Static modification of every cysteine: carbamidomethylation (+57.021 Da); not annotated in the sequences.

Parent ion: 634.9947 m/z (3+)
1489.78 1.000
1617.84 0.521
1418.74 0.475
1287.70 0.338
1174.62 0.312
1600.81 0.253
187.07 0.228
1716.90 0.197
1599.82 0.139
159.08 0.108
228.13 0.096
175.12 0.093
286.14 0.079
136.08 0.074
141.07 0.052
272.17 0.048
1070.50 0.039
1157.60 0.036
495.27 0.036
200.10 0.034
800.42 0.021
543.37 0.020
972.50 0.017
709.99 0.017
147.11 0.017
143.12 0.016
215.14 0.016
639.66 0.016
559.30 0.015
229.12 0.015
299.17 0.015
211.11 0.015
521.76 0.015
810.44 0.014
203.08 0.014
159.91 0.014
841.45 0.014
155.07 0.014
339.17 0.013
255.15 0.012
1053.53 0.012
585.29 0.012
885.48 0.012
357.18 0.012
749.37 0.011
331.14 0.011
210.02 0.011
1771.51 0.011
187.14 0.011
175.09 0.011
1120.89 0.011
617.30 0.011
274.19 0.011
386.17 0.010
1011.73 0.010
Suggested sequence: GEVQAMLGQSTEELRVR (very strong, 99%)
Modifications: none; Molecular formula: C78H135N25O28S; Monoisotopic mass: 1901.9629 Da; Error: -0.3 ppm; Share of listed intensity explained: 89%; Bond coverage: 11 of 16; Protein match: Apolipoprotein E (APOE, P02649); Neutral mass: 1901.962 Da
Assignments: 159.08 [a2], 175.09 [int. AM-CO], 175.12 [y1], 187.07 [b2], 200.10 [int. QA], 203.08 [int. AM], 211.11 [int. EV-H2O], 228.13 [int. VQ], 229.12 [int. EV], 274.19 [y2], 286.14 [b3], 299.17 [int. VQA], 331.14 [int. QAM], 339.17 [int. EVQ-H2O], 357.18 [int. EVQ], 495.27 [y8^2], 543.37 [y4], 559.30 [y9^2], 800.42 [y14-H2O^2], 885.48 [y7-NH3], 1157.60 [y10-NH3], 1174.62 [y10], 1287.70 [y11], 1418.74 [y12], 1489.78 [y13], 1599.82 [y14-H2O], 1600.81 [y14-NH3], 1617.84 [y14], 1716.90 [y15]

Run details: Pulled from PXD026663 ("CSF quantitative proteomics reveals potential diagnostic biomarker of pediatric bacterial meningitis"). Sample: Homo sapiens. Experimental condition: material: cerebrospinal fluid. The protein sample was treated with trypsin for digestion. Instrument: Q Exactive. These are deconvoluted peaks, so an ion of higher charge, the precursor included, can appear at its 1+ m/z.